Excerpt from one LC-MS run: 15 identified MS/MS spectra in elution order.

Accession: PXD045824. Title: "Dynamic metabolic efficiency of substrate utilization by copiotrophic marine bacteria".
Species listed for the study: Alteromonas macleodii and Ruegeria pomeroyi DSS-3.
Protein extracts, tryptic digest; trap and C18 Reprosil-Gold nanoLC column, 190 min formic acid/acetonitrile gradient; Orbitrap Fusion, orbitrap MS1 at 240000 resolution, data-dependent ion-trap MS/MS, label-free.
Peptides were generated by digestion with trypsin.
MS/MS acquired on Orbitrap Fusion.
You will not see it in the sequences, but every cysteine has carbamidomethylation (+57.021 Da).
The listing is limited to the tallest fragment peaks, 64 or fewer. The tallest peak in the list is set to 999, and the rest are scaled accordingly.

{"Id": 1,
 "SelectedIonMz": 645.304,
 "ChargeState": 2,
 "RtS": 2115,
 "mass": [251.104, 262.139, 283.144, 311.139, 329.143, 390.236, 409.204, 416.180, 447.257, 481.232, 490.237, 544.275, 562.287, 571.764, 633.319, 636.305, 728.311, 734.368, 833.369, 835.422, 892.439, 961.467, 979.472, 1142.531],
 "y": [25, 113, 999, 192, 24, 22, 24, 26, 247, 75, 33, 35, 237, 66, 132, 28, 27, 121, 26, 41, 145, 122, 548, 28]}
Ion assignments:
mz,ion
262.139,y2
390.236,y3
447.257,y4
562.287,y5
633.319,y6
734.368,y7
835.422,y8
892.439,y9
979.472,y10
490.237,y10^2
1142.531,y11
571.764,y11^2
311.139,b2
544.275,y5-H2O
409.204,y8-H2O^2
961.467,y10-H2O
481.232,y10-H2O^2
283.144,a2
636.305,parent-H2O^2
251.104,int YS
416.180,int DGKD
Peptide candidates:
1) FYSGTTADGKDK: 0.99
Backbone bonds with an ion: 10 of 11 | Protein's organism: Ruegeria pomeroyi | Observed mass: 1288.593 Da

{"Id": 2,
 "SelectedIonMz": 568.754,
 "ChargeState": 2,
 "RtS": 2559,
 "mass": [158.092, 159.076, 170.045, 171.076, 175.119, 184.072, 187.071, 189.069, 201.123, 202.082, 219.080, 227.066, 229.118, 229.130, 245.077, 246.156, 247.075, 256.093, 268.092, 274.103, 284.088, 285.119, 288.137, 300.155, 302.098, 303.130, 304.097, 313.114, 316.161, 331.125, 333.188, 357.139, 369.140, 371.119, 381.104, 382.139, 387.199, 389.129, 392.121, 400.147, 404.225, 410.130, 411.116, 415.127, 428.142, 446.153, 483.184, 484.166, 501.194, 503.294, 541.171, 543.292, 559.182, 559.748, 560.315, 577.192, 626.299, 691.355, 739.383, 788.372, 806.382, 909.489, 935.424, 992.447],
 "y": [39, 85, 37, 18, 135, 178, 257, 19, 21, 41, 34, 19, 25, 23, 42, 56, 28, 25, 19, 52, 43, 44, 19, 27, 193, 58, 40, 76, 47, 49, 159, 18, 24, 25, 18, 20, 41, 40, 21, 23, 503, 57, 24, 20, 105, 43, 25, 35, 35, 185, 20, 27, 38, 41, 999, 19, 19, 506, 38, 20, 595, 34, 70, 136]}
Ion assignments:
mz,ion
175.119,y1
246.156,y2
333.188,y3
404.225,y4
503.294,y5
560.315,y6
691.355,y7
806.382,y8
935.424,y9
992.447,y10
202.082,b3
331.125,b4
446.153,b5
577.192,b6
158.092,y1-NH3
229.130,y2-NH3
316.161,y3-NH3
387.199,y4-NH3
543.292,y6-NH3
788.372,y8-H2O
184.072,b3-H2O
313.114,b4-H2O
428.142,b5-H2O
559.182,b6-H2O
303.130,a4
559.748,parent-H2O^2
159.076,int AS
187.071,int GE
189.069,int MG
219.080,int DM-CO
227.066,int ED-H2O
245.077,int ED
247.075,int DM
256.093,int SGE-H2O
274.103,int SGE
284.088,int GED-H2O
288.137,int MGV
302.098,int GED
304.097,int DMG
389.129,int SGED
Peptide candidates:
1) GSGEDMGVASAR: 0.99
Backbone bonds with an ion: 10 of 11 | Protein's organism: Ruegeria pomeroyi | Observed mass: 1135.493 Da

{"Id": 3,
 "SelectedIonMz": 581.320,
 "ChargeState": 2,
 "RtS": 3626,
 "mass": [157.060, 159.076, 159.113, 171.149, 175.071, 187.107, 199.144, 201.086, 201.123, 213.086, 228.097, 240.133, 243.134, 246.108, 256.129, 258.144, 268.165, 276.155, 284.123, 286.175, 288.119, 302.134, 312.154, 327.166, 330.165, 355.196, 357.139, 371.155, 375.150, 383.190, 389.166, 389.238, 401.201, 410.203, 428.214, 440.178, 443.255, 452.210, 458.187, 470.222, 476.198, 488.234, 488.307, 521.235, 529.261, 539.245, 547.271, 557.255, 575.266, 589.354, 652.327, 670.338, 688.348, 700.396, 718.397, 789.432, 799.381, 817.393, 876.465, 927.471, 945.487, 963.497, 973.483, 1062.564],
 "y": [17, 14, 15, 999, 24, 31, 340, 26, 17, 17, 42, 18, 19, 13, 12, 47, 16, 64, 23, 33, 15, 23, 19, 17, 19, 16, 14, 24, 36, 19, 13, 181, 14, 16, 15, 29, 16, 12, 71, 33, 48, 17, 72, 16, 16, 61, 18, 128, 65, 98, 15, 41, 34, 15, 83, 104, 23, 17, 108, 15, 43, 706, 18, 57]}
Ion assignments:
mz,ion
276.155,y2
389.238,y3
488.307,y4
589.354,y5
718.397,y6
789.432,y7
876.465,y8
963.497,y9
1062.564,y10
199.144,b2
286.175,b3
258.144,y2-H2O
945.487,y9-H2O
268.165,b3-H2O
355.196,b4-H2O
171.149,a2
157.060,int SS-H2O
159.076,int SA
159.113,int VS-CO
175.071,int SS
187.107,int VS
201.086,int AE
201.123,int TV
228.097,int SSA-H2O
243.134,int LE
246.108,int SSA
284.123,int AET-H2O
288.119,int SAE
302.134,int AET
312.154,int ETV-H2O
330.165,int ETV
375.150,int SSAE
389.166,int SAET
401.201,int AETV
Peptide candidates:
1) VVSSAETVLEK: 0.99
Backbone bonds with an ion: 9 of 10 | Protein's organism: Ruegeria pomeroyi | Observed mass: 1160.625 Da

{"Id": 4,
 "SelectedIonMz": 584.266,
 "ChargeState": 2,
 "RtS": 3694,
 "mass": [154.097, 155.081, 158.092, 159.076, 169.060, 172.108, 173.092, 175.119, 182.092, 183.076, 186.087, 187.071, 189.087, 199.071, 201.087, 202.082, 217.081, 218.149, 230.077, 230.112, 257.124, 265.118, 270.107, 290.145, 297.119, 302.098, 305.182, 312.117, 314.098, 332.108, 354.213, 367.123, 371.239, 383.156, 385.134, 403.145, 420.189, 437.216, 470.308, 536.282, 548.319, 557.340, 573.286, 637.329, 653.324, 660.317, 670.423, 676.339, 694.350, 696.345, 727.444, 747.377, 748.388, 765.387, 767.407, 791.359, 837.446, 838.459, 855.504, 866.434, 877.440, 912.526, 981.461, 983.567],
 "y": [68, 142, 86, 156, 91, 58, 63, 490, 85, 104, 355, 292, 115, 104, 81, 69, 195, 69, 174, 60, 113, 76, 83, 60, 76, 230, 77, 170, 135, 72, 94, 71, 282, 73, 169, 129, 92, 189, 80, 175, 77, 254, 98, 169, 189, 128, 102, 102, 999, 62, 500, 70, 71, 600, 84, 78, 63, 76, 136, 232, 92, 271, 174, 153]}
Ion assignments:
mz,ion
175.119,y1
290.145,y2
437.216,y3
536.282,y4
637.329,y5
694.350,y6
765.387,y7
866.434,y8
981.461,y9
187.071,b2
302.098,b3
403.145,b4
158.092,y1-NH3
420.189,y3-NH3
676.339,y6-H2O
747.377,y7-H2O
169.060,b2-H2O
385.134,b4-H2O
159.076,a2
155.081,int TA-H2O
173.092,int TA
189.087,int DT-CO
199.071,int DT-H2O
217.081,int DT
230.112,int TAG
314.098,int DDT-H2O
332.108,int DDT
Peptide candidates:
1) ADDTAGTVFDR: 0.99
Backbone bonds with an ion: 9 of 10 | Protein's organism: Ruegeria pomeroyi | Observed mass: 1166.517 Da
Probably co-isolated: ANAGQGLSVPVR, 2+, precursor 584.82. Ions: b2 186.087, b3 257.124, y3 371.239, y4 470.308, y5 557.340, y6 670.423, y7 727.444, y8 855.504, y9 912.526, y10 983.567

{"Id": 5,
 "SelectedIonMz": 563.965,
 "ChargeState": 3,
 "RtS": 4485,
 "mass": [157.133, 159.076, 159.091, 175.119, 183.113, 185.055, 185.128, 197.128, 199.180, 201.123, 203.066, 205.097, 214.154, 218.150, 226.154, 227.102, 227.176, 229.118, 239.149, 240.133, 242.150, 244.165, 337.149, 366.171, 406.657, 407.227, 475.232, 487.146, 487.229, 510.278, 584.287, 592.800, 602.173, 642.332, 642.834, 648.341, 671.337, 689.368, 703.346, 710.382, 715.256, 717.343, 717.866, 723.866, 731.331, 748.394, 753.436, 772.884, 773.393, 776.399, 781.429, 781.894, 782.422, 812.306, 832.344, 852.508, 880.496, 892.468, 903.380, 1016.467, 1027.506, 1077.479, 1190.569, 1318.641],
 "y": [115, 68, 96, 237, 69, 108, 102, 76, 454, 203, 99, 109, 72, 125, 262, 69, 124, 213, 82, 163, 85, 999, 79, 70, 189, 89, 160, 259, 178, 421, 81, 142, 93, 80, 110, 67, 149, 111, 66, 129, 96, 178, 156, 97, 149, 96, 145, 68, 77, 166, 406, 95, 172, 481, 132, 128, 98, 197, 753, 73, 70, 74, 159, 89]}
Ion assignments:
mz,ion
244.165,y2
407.227,y3
510.278,y8^2
671.337,b6
592.800,b10^2
642.332,b11^2
723.866,b12^2
226.154,y2-H2O
772.884,y13-NH3^2
239.149,b2-H2O
240.133,b2-NH3
584.287,b10-NH3^2
642.834,b11^2+i
Peptide candidates:
1) KQLADDLRDEVYPK: 0.90
Backbone bonds with an ion: 4 of 13 | Protein's organism: Ruegeria pomeroyi | Observed mass: 1688.873 Da

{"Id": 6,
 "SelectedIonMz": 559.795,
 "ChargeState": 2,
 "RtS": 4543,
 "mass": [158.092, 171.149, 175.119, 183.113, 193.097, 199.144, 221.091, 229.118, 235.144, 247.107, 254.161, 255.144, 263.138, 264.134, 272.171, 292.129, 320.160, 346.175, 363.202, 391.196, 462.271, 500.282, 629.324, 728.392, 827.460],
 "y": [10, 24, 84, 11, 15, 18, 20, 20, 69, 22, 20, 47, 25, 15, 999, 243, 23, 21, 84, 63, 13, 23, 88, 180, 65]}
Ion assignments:
mz,ion
175.119,y1
272.171,y2
500.282,y4
629.324,y5
728.392,y6
827.460,y7
292.129,b3
391.196,b4
158.092,y1-NH3
254.161,y2-H2O
255.144,y2-NH3
264.134,a3
363.202,a4
171.149,int VV-CO
193.097,int GY-CO
199.144,int VV
221.091,int GY
229.118,int VE
235.144,int YV-CO
263.138,int YV
320.160,int GYV
Peptide candidates:
1) AGYVVEIDPR: 0.99
Backbone bonds with an ion: 6 of 9 | Protein's organism: Ruegeria pomeroyi | Observed mass: 1117.575 Da

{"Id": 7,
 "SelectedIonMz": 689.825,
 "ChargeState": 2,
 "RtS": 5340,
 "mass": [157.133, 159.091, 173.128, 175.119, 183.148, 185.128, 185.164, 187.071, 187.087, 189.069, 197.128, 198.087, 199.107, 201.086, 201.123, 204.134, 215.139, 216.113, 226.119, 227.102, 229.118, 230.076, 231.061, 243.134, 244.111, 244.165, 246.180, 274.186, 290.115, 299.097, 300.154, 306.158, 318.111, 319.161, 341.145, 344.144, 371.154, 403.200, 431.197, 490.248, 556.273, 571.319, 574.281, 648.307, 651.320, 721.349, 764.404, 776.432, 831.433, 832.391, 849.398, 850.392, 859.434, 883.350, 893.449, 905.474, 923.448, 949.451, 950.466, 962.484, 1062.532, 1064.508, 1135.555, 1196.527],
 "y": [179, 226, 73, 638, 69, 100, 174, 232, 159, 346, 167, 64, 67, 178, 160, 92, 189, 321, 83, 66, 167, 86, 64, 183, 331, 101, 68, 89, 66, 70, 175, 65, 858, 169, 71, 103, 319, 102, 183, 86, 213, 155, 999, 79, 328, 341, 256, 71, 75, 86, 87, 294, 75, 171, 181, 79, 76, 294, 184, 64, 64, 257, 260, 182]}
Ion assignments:
mz,ion
175.119,y1
651.320,y5
764.404,y6
893.449,y7
1064.508,y9
1135.555,y10
244.111,b2
216.113,a2
159.091,imm W
Peptide candidates:
1) GWAGNELTNFNR: 0.99
Backbone bonds with an ion: 6 of 11 | Protein's organism: Ruegeria pomeroyi | Observed mass: 1377.635 Da

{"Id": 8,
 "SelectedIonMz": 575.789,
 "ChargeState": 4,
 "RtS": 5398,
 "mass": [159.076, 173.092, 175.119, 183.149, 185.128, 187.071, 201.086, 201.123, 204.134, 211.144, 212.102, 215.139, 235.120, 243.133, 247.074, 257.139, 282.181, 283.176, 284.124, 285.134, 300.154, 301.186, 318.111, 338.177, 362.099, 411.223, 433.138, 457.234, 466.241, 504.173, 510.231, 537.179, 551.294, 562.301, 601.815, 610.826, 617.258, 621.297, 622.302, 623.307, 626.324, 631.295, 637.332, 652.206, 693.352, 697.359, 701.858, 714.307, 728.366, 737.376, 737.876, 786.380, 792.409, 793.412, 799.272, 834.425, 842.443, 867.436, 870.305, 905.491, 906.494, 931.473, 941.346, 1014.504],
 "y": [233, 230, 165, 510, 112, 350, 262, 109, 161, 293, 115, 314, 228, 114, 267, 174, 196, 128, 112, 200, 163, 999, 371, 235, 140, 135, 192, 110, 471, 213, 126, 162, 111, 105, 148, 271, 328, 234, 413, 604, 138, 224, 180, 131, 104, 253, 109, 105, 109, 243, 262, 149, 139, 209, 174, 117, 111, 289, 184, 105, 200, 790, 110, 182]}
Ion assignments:
mz,ion
204.134,y2
301.186,y3
626.324,y6
697.359,y7
834.425,y8
931.473,y9
466.241,y9^2
551.294,y11^2
601.815,y12^2
637.332,y13^2
701.858,y14^2
737.376,y15^2
842.443,y17^2
187.071,b2
318.111,b3
433.138,b4
504.173,b5
617.258,b6
714.307,b7
283.176,y3-H2O
457.234,y9-H2O^2
728.366,y15-H2O^2
159.076,a2
173.092,int AT
183.149,int LP-CO
185.128,int AL
201.086,int AE
211.144,int LP
235.120,int PH
247.074,int DM
282.181,int ALP
300.154,int DAL
362.099,int DMD
411.223,int PIAE
631.295,int PHASTH
737.876,y15^2+i
Peptide candidates:
1) ADMDALPIAEATGLPHASTHPGK: 0.99
Backbone bonds with an ion: 17 of 22 | Protein's organism: Ruegeria pomeroyi | Observed mass: 2299.127 Da

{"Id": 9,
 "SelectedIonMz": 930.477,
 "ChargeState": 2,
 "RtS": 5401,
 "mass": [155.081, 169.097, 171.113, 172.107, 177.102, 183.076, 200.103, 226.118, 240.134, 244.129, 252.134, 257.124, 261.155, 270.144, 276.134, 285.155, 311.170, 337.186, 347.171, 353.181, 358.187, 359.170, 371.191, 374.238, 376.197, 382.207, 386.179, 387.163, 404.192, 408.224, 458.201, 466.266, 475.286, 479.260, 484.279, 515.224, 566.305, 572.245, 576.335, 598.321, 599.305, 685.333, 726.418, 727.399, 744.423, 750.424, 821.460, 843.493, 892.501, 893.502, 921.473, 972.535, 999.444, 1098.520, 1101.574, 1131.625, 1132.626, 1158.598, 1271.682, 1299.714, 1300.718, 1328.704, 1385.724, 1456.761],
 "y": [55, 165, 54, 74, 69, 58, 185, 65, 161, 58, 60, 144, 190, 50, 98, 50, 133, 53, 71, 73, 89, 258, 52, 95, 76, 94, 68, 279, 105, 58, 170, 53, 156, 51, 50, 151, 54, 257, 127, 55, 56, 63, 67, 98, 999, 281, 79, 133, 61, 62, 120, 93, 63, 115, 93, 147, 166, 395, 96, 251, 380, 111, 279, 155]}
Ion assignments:
mz,ion
261.155,y2
374.238,y3
475.286,y4
576.335,y5
744.423,y7
843.493,y8
972.535,y9
1101.574,y10
1158.598,y11
1271.682,y12
1328.704,y13
1385.724,y14
1456.761,y15
200.103,b2
257.124,b3
404.192,b4
244.129,y2-NH3
726.418,y7-H2O
727.399,y7-NH3
183.076,b2-NH3
386.179,b4-H2O
387.163,b4-NH3
458.201,b5-NH3
515.224,b6-NH3
572.245,b7-NH3
685.333,b8-NH3
999.444,b11-H2O
1098.520,b12-H2O
172.107,a2
376.197,a4
921.473,parent-H2O^2
169.097,int PA
171.113,int GL
252.134,int PAT-H2O
270.144,int PAT
276.134,int AGF
285.155,int GGLG
347.171,int AGFA
371.191,int PATT
484.279,int PATTL
598.321,int PATTLN
Peptide candidates:
1) QAGFAGGLGEEVPATTLNK: 0.99
Backbone bonds with an ion: 15 of 18 | Protein's organism: Ruegeria pomeroyi | Observed mass: 1858.939 Da

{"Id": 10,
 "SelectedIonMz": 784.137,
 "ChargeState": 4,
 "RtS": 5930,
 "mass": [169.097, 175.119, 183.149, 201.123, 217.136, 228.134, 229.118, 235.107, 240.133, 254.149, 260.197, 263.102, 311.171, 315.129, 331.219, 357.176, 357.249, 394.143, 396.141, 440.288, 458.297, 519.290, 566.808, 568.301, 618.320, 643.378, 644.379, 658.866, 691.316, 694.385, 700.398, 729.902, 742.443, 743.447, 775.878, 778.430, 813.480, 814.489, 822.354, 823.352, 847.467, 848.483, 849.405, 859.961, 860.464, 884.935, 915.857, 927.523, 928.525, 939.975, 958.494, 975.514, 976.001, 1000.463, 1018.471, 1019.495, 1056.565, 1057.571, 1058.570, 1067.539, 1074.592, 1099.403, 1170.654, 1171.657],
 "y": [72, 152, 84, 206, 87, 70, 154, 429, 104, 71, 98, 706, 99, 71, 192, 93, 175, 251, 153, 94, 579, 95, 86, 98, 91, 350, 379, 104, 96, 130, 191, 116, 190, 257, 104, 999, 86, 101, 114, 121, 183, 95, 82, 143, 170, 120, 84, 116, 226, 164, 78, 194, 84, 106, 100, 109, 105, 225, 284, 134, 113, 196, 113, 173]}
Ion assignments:
mz,ion
175.119,y1
331.219,y2
566.808,y11^2
658.866,y13^2
694.385,y14^2
729.902,y15^2
778.430,y16^2
519.290,y16^3
859.961,y17^2
939.975,y18^2
1067.539,y21^2
1000.463,b11
1057.571,y10-H2O
254.149,b3-H2O
311.171,b4-H2O
568.301,b7-H2O
228.134,int IGG
240.133,int PAA
860.464,y17^2+i
1058.570,y10-H2O+i
Peptide candidates:
1) GTIGGSLANNDPSACYPAAALGSGATIVTDRR: 0.90
Backbone bonds with an ion: 10 of 31 | Protein's organism: Ruegeria pomeroyi | Observed mass: 3132.519 Da
Probably co-isolated: VEQQNGTLHGVIVQFGGQTPLK, 3+, precursor 784.09. Ions: b2 229.118, y2 260.197, b3 357.176, y3 357.249, y4 458.297, y6 643.378, y7 700.398, y8 847.467, y10 1074.592

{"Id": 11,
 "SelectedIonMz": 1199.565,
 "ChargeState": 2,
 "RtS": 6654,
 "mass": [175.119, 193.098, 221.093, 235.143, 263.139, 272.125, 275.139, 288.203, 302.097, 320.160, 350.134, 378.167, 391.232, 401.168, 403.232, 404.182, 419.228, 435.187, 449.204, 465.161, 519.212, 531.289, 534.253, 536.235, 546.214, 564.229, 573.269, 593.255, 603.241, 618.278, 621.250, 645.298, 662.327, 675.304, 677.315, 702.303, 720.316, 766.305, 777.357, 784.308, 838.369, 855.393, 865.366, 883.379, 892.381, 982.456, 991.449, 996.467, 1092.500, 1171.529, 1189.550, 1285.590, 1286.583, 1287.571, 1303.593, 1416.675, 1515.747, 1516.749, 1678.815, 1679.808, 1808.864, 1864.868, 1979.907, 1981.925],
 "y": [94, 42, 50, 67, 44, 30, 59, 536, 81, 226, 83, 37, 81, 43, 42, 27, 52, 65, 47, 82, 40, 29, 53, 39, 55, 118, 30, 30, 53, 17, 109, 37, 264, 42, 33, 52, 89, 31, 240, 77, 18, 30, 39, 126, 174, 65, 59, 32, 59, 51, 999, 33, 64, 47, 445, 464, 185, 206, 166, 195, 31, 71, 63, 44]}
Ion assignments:
mz,ion
175.119,y1
288.203,y2
403.232,y3
531.289,y4
662.327,y5
777.357,y6
892.381,y7
991.449,y8
1092.500,y9
1189.550,y10
1303.593,y11
1416.675,y12
1515.747,y13
1678.815,y14
1864.868,y16
1979.907,y17
320.160,b3
419.228,b4
534.253,b5
720.316,b7
883.379,b8
982.456,b9
645.298,y5-NH3
1171.529,y10-H2O
1285.590,y11-H2O
573.269,b6-H2O
702.303,b7-H2O
865.366,b8-H2O
391.232,a4
855.393,a8
193.098,int GY-CO
221.093,int GY
235.143,int YV-CO
263.139,int YV
272.125,int VDG
302.097,int DGE
350.134,int GEY
378.167,int YVD
401.168,int VDGE
435.187,int GYVD
449.204,int GEYV
465.161,int DGEY
1516.749,y13+i
1679.808,y14+i
Peptide candidates:
1) VGYVDGEYVLNPTVDDMQDLR: 0.99
Backbone bonds with an ion: 17 of 20 | Protein's organism: Ruegeria pomeroyi | Observed mass: 2397.115 Da

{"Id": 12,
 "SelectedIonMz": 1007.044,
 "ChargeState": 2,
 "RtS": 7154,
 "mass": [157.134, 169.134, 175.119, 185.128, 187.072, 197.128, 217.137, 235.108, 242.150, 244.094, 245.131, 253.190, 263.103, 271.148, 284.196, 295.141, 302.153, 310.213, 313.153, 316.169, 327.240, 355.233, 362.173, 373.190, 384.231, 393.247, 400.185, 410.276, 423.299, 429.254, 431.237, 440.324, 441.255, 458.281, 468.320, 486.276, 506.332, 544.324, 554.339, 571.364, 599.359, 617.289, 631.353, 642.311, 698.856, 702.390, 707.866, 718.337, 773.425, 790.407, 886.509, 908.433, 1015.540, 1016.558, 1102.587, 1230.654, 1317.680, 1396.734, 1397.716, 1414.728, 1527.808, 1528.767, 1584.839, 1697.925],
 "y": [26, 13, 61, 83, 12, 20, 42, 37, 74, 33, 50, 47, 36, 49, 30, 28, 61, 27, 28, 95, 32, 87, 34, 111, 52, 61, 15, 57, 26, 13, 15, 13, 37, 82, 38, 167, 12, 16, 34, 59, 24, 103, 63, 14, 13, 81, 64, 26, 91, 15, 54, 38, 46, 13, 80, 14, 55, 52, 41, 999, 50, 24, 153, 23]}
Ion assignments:
mz,ion
175.119,y1
431.237,y3
544.324,y4
631.353,y5
702.390,y6
773.425,y7
886.509,y8
1102.587,y10
1230.654,y11
1317.680,y12
1414.728,y13
707.866,y13^2
1527.808,y14
1584.839,y15
1697.925,y16
185.128,b2
316.169,b3
429.254,b4
486.276,b5
599.359,b6
1396.734,y13-H2O
1397.716,y13-NH3
698.856,y13-H2O^2
157.134,a2
458.281,a5
571.364,a6
217.137,int LM-CO
242.150,int LQ
245.131,int LM
284.196,int LGL
295.141,int PSQ-H2O
302.153,int MLG
313.153,int PSQ
400.185,int PSQS
642.311,int PSQSEL
Peptide candidates:
1) ALMLGLPSQSELAASLQQR: 0.99
Backbone bonds with an ion: 15 of 18 | Protein's organism: Ruegeria pomeroyi | Observed mass: 2012.073 Da

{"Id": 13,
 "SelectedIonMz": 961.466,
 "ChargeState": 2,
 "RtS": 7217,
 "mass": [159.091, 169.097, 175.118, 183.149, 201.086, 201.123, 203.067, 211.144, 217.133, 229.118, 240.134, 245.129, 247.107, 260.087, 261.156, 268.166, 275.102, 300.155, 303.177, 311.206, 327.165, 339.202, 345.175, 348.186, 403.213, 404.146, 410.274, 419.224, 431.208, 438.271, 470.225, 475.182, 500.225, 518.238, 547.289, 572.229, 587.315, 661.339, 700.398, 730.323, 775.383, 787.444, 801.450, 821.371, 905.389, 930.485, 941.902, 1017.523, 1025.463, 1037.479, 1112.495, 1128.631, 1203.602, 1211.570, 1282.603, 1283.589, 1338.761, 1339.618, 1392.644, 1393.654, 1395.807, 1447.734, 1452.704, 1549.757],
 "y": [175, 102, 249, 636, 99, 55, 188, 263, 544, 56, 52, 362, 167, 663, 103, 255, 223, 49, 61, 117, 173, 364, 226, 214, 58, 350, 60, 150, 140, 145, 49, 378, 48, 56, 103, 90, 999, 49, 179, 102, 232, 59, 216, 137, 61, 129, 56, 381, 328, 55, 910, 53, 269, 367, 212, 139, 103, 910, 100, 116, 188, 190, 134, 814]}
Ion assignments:
mz,ion
175.118,y1
303.177,y2
661.339,y5
821.371,y6
1025.463,y8
1112.495,y9
1211.570,y10
1282.603,y11
1339.618,y12
1452.704,y13
1549.757,y14
775.383,y14^2
203.067,b2
260.087,b3
470.225,b5
268.166,int GLP
339.202,int PIGA
438.271,int PIGAV
Peptide candidates:
1) SDGLPIGAVSGFCNMLQR: 0.99
Backbone bonds with an ion: 13 of 17 | Protein's organism: Ruegeria pomeroyi | Observed mass: 1920.917 Da

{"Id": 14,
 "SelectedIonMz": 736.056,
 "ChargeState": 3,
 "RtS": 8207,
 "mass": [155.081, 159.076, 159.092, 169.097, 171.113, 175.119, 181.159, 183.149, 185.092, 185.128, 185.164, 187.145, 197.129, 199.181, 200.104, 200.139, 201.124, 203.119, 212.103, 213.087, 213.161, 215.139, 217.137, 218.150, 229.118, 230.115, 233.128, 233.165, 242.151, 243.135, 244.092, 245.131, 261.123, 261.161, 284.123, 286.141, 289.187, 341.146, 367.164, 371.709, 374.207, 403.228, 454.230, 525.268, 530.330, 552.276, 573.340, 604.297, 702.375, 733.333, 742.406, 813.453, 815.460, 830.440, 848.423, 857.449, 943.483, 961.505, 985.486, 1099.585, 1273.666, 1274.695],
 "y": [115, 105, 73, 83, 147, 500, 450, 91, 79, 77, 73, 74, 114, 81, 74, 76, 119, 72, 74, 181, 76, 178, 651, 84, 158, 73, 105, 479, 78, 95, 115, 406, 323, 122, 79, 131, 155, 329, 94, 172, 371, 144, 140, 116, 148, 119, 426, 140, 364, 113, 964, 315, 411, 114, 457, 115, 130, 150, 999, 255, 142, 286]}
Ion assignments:
mz,ion
218.150,y2
289.187,y3
530.330,y5
742.406,y7
371.709,y7^2
813.453,y8
985.486,y10
245.131,b2
848.423,b7
961.505,b8
200.139,y2-H2O
201.124,y2-NH3
217.137,a2
244.092,int GDA
284.123,int DAP
286.141,int LGD
341.146,int PDQ
374.207,int PYL
454.230,int PDQL
525.268,int PDQLA
Peptide candidates:
1) MIETPYLLFLGDAPDQLAAK: 0.90
Backbone bonds with an ion: 9 of 19 | Protein's organism: Ruegeria pomeroyi | Observed mass: 2205.146 Da

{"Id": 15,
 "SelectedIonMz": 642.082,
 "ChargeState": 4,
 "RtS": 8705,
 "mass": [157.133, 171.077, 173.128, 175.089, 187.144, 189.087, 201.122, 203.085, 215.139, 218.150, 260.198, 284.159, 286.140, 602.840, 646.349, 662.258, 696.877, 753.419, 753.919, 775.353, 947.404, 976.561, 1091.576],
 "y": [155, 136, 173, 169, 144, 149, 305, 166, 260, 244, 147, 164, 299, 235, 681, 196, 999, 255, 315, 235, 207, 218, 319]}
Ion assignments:
mz,ion
218.150,y2
976.561,y9
1091.576,y10
602.840,y11^2
646.349,y12^2
696.877,y13^2
753.419,y14^2
203.085,b2
662.258,b6
775.353,b7
947.404,b9
201.122,y2-NH3
175.089,a2
171.077,int TS-H2O
187.144,int IT-CO
189.087,int TS
215.139,int IT
286.140,int IGD
753.919,y14^2+i
Peptide candidates:
1) AMGCEIIGDIITSLDTSARPFVAK: 0.90
Backbone bonds with an ion: 11 of 23 | Protein's organism: Ruegeria pomeroyi | Observed mass: 2564.299 Da